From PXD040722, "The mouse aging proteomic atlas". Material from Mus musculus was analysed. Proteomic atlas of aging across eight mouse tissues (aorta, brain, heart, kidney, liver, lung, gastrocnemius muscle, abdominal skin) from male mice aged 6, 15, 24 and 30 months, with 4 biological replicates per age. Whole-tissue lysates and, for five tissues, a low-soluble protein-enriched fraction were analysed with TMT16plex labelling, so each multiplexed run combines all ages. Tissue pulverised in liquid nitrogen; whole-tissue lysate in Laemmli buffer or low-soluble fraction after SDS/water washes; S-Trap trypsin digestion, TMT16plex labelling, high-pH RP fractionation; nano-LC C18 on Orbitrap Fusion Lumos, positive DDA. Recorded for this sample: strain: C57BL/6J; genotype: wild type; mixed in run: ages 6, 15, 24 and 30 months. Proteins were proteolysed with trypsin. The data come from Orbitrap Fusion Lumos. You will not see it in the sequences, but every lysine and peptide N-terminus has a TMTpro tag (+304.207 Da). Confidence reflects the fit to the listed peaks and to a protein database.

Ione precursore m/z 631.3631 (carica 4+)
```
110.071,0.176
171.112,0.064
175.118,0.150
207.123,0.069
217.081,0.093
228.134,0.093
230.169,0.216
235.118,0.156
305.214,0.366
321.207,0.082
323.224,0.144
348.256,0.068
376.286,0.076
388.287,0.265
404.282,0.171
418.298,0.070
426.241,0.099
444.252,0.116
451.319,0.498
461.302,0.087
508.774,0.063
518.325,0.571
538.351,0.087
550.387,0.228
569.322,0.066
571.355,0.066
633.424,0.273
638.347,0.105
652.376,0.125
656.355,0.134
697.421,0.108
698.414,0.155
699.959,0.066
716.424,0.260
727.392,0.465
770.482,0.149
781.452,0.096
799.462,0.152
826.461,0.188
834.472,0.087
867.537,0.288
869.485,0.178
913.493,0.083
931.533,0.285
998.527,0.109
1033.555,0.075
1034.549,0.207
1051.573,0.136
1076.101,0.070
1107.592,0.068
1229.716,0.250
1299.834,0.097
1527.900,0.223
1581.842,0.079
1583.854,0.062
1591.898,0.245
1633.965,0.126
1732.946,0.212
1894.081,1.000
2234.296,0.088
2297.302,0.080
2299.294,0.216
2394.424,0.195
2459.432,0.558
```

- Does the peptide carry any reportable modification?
  Yep: oxidation on M7 and oxidation on M12.

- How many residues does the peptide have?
  A total of 14 residues.

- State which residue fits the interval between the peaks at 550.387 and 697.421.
  They sit 147.034 apart, and that matches methionine (M) with oxidation (residue mass 147.035).

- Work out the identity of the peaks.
  451.319 y1, 550.387 y2, 697.421 y3, 931.533 y5, 569.322 b2, 656.355 b3, 727.392 b4, 826.461 b5, 913.493 b6, 1591.898 b9, 633.424 y3-CH4SO, 770.482 y4-CH4SO, 867.537 y5-CH4SO, 1299.834 y6-CH4SO, 638.347 b3-H2O, 1527.900 b9-CH4SO, 110.071 H immonium, 305.214 intact tag

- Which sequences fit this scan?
  YTSAVSM[Oxidation]VKPHM[Oxidation]VK
Confidence in the match: 0.99